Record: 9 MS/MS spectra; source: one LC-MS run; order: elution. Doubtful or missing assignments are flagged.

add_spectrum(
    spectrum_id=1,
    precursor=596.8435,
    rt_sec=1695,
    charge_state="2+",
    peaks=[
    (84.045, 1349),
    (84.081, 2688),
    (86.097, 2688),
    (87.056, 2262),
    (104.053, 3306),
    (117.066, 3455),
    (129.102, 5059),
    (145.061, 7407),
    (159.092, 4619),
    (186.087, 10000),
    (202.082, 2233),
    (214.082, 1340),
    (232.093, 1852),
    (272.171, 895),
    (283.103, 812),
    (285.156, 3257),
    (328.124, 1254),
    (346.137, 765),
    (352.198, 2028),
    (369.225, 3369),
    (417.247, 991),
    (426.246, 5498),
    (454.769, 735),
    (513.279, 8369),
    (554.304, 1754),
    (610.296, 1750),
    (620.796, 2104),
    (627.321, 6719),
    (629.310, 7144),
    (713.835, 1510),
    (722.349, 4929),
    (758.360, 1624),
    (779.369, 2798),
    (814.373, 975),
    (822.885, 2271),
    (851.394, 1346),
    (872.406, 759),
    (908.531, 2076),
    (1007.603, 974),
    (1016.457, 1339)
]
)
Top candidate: GQVLQLHAGAAK
Reliability: 0.90
Not ruled out: -
Modifications: none | Backbone bonds with an ion: 4 of 11 | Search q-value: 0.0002 | Organism: Mus musculus
Peak annotations: 84.045 Imm-Q-17 | 84.081 Imm-K-17 | 86.097 Imm-L/I | 129.102 y1-18 | 186.087 b2 | 285.156 b3 | 417.247 y5 | 454.769 y9^2+ | 554.304 y6 | 908.531 y9 | 1007.603 y10

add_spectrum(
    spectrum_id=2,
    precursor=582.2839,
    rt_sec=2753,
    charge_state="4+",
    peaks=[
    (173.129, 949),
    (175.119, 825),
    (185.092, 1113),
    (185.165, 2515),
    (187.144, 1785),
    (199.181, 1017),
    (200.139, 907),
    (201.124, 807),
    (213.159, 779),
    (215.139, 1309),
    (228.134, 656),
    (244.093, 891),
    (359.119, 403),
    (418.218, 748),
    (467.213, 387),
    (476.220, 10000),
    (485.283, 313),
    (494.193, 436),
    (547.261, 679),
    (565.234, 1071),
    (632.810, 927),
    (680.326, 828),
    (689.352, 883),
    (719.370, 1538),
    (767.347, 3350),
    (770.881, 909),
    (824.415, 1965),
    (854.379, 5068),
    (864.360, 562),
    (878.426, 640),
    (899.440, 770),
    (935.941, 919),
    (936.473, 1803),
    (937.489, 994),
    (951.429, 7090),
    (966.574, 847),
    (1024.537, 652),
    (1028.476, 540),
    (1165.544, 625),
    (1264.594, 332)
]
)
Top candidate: VLDQDSQYIVHEHMNIQEK
Reliability: 0.99
Not ruled out: -
Modifications: none | Backbone bonds with an ion: 9 of 18 | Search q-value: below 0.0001
Peak annotations: 185.165 a2 | 213.159 b2 | 632.810 y10^2+ | 689.352 y11^2+ | 770.881 y12^2+ | 878.426 y14^2+ | 899.440 y7 | 935.941 y15^2+ | 1028.476 y8 | 1165.544 y9 | 1264.594 y10

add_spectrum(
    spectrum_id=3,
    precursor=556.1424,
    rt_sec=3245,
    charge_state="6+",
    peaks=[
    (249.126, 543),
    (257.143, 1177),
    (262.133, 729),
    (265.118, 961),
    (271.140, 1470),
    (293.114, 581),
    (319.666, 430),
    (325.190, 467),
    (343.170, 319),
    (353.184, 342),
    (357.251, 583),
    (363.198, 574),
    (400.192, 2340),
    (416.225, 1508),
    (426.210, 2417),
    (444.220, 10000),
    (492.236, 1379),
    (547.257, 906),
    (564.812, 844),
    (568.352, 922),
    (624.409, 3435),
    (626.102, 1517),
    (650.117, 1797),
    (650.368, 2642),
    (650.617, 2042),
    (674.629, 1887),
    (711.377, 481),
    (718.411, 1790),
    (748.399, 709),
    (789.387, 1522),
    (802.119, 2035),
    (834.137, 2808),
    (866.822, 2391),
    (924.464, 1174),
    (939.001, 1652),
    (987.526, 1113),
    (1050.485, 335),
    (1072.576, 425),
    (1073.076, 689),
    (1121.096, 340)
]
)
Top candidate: REGTPPPPPPPRDLTETYKPRPLDPLGPLK
Reliability: 0.60
Not ruled out: -
Peak annotations: 262.133 b5-18^2+ | 271.140 b5^2+ | 319.666 b6^2+ | 343.170 b3 | 353.184 internal-GTPP | 357.251 y3 | 416.225 a4 | 426.210 b4-18 | 444.220 b4 | 624.409 y6 | 834.137 y22^3+

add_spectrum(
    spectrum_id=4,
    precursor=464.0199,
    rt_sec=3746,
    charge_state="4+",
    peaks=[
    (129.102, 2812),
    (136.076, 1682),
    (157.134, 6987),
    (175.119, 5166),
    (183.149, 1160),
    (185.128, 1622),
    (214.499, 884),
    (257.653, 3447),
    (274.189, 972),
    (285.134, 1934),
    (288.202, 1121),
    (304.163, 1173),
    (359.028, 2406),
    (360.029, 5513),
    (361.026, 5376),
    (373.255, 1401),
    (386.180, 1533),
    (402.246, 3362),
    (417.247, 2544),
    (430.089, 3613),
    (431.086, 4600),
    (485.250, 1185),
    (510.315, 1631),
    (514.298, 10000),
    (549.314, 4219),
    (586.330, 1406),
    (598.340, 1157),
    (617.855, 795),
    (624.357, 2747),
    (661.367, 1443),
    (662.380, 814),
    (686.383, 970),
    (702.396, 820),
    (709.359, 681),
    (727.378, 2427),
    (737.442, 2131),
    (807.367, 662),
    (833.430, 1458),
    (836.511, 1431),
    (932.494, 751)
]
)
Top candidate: AIPSLHGPLMVLNHVVR
Reliability: 0.99
Not ruled out: -
Modifications: none | Backbone bonds with an ion: 10 of 16 | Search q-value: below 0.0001 | Organism: Mus musculus
Peak annotations: 157.134 a2 | 175.119 y1 | 185.128 b2 | 274.189 y2 | 373.255 y3 | 510.315 y4 | 617.855 y11^2+ | 624.357 y5 | 686.383 y12^2+ | 737.442 y6 | 836.511 y7

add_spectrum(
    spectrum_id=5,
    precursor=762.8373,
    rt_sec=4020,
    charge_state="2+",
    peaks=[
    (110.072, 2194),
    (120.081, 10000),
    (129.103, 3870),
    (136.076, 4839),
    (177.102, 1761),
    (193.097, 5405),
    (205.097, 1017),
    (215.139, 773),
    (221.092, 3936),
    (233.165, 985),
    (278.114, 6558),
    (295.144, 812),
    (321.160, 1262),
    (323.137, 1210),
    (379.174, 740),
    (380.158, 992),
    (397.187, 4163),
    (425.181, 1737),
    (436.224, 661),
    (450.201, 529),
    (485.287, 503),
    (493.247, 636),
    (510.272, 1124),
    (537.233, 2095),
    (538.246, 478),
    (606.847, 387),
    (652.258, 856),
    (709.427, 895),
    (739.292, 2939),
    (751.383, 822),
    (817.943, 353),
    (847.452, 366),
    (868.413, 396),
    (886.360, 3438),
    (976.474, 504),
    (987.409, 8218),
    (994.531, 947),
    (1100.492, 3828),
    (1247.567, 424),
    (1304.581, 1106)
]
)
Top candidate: GYGFITFSDSECAK
Reliability: 0.99
Not ruled out: -
Modifications: none | Backbone bonds with an ion: 10 of 13 | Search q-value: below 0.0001 | Organism: Mus musculus
Peak annotations: 120.081 Imm-F | 129.103 y1-18 | 136.076 Imm-Y | 177.102 internal-GF-28 | 193.097 a2 | 205.097 internal-GF | 215.139 internal-IT | 221.092 b2 | 278.114 b3 | 321.160 y3 | 397.187 a4 | 425.181 b4 | 450.201 y4 | 537.233 y5 | 652.258 y6 | 739.292 y7 | 886.360 y8 | 987.409 y9 | 1100.492 y10 | 1247.567 y11 | 1304.581 y12

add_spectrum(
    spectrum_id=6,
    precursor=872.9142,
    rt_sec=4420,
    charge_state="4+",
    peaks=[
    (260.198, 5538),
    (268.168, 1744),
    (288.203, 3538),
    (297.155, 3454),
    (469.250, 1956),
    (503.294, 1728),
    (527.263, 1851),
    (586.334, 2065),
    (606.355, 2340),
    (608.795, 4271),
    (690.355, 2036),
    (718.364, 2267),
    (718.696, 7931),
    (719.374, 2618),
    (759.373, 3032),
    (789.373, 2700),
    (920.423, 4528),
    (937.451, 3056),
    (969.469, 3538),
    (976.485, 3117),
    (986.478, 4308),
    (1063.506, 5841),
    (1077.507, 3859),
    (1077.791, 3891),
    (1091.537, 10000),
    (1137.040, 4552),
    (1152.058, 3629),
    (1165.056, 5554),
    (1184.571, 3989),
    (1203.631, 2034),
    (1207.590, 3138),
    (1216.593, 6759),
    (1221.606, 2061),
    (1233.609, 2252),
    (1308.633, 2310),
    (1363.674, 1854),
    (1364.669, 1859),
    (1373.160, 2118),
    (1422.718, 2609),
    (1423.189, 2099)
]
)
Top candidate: TSNPYHHDQLDRIFNVMGFPADKDWEDIK
Reliability: 0.60
Not ruled out: -
Peak annotations: 260.198 y2 | 608.795 y10^2+ | 690.355 y5 | 789.373 b13^2+ | 969.469 b16^2+ | 1063.506 b18^2+ | 1137.040 b19^2+ | 1216.593 y10 | 1363.674 y11 | 1364.669 y11 iso1

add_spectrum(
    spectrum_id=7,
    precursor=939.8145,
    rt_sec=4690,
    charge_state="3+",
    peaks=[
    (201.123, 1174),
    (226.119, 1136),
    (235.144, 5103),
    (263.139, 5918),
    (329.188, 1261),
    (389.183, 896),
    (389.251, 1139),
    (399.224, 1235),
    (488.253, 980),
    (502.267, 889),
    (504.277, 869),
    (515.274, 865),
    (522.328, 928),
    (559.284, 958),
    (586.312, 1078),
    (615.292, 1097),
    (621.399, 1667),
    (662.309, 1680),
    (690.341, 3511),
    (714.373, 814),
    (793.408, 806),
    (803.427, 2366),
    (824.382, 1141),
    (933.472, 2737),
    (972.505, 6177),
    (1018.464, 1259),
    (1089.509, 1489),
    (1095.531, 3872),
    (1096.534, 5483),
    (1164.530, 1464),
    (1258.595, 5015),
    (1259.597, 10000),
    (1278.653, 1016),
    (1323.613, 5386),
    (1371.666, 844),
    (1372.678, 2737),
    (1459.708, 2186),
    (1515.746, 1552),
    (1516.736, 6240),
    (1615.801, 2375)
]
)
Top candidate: GIIDLTNM(+15.99)PPTILVPHAGGTSTPPMDR
Reliability: 0.60
Not ruled out: -
Peak annotations: 399.224 b4 | 522.328 internal-PPTIL | 615.292 y5 | 621.399 internal-PPTILV | 662.309 y13^2+ | 972.505 y19^2+ | 1018.464 y10 | 1089.509 y11 | 1323.613 y13

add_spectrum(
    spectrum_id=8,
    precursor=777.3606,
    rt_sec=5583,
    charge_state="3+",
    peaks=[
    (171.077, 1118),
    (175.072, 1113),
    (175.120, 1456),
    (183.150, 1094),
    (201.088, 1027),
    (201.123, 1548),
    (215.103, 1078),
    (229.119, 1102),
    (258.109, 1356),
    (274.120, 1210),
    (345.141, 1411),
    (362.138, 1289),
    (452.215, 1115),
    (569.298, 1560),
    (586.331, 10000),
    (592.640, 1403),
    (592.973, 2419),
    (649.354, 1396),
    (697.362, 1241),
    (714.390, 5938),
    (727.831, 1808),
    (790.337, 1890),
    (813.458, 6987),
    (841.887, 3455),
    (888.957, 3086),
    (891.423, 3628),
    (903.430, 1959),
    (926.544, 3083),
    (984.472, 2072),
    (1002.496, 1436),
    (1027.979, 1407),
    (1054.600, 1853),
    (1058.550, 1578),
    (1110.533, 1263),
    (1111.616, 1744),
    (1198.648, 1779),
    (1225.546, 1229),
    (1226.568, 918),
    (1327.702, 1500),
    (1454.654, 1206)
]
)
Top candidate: SSTSWVDITQDFEDACRELK
Reliability: 0.90
Not ruled out: -
Modifications: none | Backbone bonds with an ion: 8 of 19 | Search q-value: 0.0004 | Organism: Mus musculus
Peak annotations: 175.072 b2 | 258.109 b3-18 | 345.141 b4-18 | 727.831 y12^2+ | 841.887 y14^2+ | 891.423 y15^2+ | 984.472 y16^2+ | 1027.979 y17^2+ | 1110.533 y9 | 1225.546 y10 | 1454.654 y12

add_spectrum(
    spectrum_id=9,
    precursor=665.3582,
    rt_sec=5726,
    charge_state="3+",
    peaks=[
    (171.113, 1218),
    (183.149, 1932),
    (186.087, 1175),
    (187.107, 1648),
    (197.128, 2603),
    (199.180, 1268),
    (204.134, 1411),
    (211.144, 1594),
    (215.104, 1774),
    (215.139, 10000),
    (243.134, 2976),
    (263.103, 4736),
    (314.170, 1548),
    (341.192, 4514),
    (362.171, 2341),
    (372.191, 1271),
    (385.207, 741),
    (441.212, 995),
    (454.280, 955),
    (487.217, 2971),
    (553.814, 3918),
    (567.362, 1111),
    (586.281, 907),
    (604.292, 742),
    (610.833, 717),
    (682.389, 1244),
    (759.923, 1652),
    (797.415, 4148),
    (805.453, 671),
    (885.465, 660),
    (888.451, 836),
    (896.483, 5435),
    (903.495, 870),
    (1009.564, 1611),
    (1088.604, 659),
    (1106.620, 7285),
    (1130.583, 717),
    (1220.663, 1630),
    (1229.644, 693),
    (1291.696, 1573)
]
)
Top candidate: ELFDVVANPLVDDLIHGK
Reliability: 0.99
Not ruled out: -
Modifications: none | Backbone bonds with an ion: 13 of 17 | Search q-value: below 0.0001 | Organism: Mus musculus
Peak annotations: 171.113 internal-VA | 183.149 internal-PL-28 | 186.087 internal-AN | 187.107 y2-17 | 204.134 y2 | 211.144 internal-PL | 215.104 internal-DV | 215.139 a2 | 243.134 b2 | 263.103 internal-FD | 314.170 internal-DVV | 341.192 y3 | 362.171 internal-FDV | 372.191 b3-18 | 385.207 internal-DVVA | 454.280 y4 | 487.217 b4-18 | 553.814 y10^2+ | 567.362 y5 | 586.281 b5-18 | 604.292 b5 | 610.833 y11^2+ | 682.389 y6 | 797.415 y7 | 888.451 b8 | 896.483 y8 | 1009.564 y9 | 1088.604 y10-18 | 1106.620 y10 | 1220.663 y11 | 1291.696 y12

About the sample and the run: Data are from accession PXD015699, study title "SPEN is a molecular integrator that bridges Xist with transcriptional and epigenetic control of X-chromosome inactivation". The material is from Mus musculus. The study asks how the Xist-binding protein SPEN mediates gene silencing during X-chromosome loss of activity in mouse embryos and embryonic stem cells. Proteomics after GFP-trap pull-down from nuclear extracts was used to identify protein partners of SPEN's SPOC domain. Cleavage enzyme: trypsin. MS instrument: Q Exactive HF-X | fragmentation: HCD.